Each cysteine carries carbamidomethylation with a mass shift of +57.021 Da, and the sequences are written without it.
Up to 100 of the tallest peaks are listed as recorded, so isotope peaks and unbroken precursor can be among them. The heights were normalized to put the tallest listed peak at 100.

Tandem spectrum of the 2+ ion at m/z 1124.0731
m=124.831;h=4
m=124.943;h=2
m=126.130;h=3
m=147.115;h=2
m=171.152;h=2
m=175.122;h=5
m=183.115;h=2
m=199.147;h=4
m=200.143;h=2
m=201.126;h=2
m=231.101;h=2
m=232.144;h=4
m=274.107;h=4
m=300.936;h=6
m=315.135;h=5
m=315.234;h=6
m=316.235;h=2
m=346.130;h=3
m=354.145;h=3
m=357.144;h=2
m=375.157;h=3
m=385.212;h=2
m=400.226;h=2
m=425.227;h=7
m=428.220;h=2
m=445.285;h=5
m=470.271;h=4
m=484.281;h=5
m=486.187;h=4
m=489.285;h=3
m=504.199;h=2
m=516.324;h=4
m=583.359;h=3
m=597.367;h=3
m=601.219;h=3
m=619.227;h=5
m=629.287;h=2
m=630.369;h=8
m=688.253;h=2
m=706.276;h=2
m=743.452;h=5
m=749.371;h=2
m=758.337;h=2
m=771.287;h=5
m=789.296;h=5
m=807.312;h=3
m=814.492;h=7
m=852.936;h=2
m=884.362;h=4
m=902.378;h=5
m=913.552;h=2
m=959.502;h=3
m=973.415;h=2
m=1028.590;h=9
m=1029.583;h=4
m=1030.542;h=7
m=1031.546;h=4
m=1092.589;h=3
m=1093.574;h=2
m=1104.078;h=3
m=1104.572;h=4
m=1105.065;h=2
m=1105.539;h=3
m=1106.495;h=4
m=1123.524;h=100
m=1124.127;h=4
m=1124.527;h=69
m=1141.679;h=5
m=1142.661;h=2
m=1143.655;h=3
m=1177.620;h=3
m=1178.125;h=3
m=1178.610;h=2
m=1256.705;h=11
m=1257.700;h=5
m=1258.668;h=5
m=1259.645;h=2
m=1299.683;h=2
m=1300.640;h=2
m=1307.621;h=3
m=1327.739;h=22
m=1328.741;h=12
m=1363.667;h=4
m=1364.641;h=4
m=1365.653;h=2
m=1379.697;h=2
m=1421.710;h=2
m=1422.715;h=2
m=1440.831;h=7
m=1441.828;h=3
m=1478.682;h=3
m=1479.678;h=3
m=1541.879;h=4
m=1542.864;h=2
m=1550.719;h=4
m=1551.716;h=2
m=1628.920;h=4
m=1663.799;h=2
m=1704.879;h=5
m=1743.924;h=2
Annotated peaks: y13 (1327.74) | y13 isotope (1328.74) | y12 (1256.71) | y10 (1028.59) | y6 (630.37) | y8 (814.49) | y14 (1440.83) | y12 isotope (1257.70) | y7 (743.45) | y11 (1141.68) | b9-H2O (902.38) | b8-H2O (789.30) | b6 (619.23) | y4 (445.29) | y15 (1541.88) | b3 (274.11) | y16 (1628.92) | b5-H2O (486.19) | y5 (516.32) | b6-H2O (601.22) | b4 (375.16) | y14 isotope (1441.83) | b8 (807.31) | internal-TED (346.13) | y9 (913.55) | y1 (147.12) | b10-H2O (973.42) | b5 (504.20) | y17 (1743.92) | b4-H2O (357.14) | b7-H2O (688.25)
Ranking: {"SGETEDSTIADIS[Formyl]VALNAGQIK": "90%"}
Modified residues: formylation on S13 | Precursor error: +17.9 ppm | Backbone bonds with an ion: 17 of 21 | Source protein: Enolase (eno, A0A1D2K5L8) | Neutral mass: 2246.132 Da | Order taken from the database: S1-E3, G19-I21

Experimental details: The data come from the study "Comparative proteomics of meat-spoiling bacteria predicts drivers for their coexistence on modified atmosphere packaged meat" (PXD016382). Sample conditions: material: bacterial cells; medium: meat simulation medium; time: exponential growth phase. The protease here was trypsin. Data were collected with HCD fragmentation on Q Exactive HF-X.